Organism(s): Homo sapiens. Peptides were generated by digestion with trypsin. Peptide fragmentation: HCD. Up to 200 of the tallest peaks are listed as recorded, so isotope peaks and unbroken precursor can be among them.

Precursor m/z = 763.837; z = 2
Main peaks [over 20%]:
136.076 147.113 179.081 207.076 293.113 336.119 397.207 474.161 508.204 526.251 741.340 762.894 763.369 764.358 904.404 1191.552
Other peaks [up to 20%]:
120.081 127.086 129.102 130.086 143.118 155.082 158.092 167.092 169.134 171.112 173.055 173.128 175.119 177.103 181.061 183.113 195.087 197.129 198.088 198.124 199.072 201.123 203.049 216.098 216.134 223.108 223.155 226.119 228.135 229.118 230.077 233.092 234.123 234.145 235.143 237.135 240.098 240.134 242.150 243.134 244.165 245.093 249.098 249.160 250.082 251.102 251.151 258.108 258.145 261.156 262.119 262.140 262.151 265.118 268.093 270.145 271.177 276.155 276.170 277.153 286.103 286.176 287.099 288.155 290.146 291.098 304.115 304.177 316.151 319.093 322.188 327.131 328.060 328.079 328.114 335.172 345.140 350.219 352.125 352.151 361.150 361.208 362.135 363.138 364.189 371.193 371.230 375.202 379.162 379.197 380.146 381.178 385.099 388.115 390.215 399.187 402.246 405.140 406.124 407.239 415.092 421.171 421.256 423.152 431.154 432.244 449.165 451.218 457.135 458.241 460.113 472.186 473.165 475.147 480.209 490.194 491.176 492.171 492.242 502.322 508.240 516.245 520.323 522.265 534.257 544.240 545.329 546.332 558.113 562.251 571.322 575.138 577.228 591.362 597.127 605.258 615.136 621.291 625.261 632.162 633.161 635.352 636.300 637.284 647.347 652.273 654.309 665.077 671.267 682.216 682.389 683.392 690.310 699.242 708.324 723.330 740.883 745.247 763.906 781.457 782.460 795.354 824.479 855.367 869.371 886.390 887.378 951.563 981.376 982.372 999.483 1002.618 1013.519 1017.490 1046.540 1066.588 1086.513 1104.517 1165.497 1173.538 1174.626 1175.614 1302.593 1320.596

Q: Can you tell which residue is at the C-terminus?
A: That is lysine (K).

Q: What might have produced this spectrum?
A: [Carbamyl]-YESSLYSQEYSK 0.99

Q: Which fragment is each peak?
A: 179.081 -> a1 | 136.076 -> Imm-Y | 207.076 -> b1 | 904.404 -> y7 | 741.340 -> y6 | 336.119 -> b2 | 293.113 -> internal EY | 397.207 -> y3 | 147.113 -> y1 | 1191.552 -> y10 | 508.204 -> internal YSQE | 526.251 -> y4 | 265.118 -> internal EY-28 | 345.140 -> internal SQE | 234.145 -> y2 | 129.102 -> y1-18 | 405.140 -> b3-18 | 492.171 -> b4-18 | 1017.490 -> y8 | 362.135 -> internal EYS-18 | 130.086 -> y1-17 | 508.240 -> y4-18 | 886.390 -> y7-18 | 1104.517 -> y9 | 1320.596 -> y11 | 723.330 -> y6-18 | 654.309 -> y5 | 379.197 -> y3-18 | 270.145 -> internal SSL-18 | 216.098 -> internal SQ | 1302.593 -> y11-18 | 637.284 -> y5-17 | 286.103 -> internal ESS-18 | 423.152 -> b3 | 1173.538 -> y10-18 | 380.146 -> internal EYS | 258.108 -> internal QE | 216.134 -> y2-18 | 361.150 -> internal YSQ-18 | 605.258 -> b5-18 | 636.300 -> y5-18 | 999.483 -> y8-18 | 1086.513 -> y9-18 | 233.092 -> internal YS-18 | 421.171 -> internal QEY | 379.162 -> internal YSQ | 251.102 -> internal YS | 223.108 -> internal YS-28 | 173.128 -> internal SL-28 | 887.378 -> y7-17 | 249.160 -> internal LY-28 | 451.218 -> internal SSLY | 327.131 -> internal SQE-18 | 240.098 -> internal QE-18 | 288.155 -> internal SSL | 183.113 -> internal SL-18 | 198.088 -> internal SQ-18 | 492.242 -> internal LYSQ | 201.123 -> internal SL | 277.153 -> internal LY | 304.115 -> internal ESS | 364.189 -> internal SLY | 363.138 -> internal EYS-18 M+1

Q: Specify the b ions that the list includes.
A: b1, b2 and b3.

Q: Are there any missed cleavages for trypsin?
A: None present.

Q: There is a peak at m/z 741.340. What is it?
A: Peak m/z 741.340 -> y6: the last 6 residues (SQEYSK), charge 1+.